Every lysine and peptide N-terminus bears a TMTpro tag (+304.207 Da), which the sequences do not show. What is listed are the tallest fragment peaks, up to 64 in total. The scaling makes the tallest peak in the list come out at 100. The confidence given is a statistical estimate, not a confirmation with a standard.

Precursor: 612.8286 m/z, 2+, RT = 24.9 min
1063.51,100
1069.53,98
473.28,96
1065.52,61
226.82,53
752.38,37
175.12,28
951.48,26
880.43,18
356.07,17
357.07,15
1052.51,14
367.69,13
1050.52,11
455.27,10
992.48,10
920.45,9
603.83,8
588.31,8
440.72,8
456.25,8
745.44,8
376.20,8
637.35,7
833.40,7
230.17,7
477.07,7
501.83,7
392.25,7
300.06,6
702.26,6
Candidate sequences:
#1 SGSTDQAVR (high, 99%)
Elemental formula: C43[13C]7H86N14[15N]2O19; Theoretical neutral mass: 1223.6431 Da; Error: -0.3 ppm; Explained intensity: 38%; Backbone bonds with an ion: 6 of 8; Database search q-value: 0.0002; Neutral mass: 1223.643 Da; Stretches of unproven order: G2-T4
Annotated peaks:
y4	473.28
b5	752.38
y1	175.12
b7	951.48
b6	880.43
b8	1050.52
y4-H2O	455.27
prec-H2O 2+	603.83
y5	588.31
y4-NH3	456.25
b4	637.35
y8	833.40
b1	392.25

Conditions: Enzyme: trypsin. Note that the instrument was Orbitrap Fusion Lumos.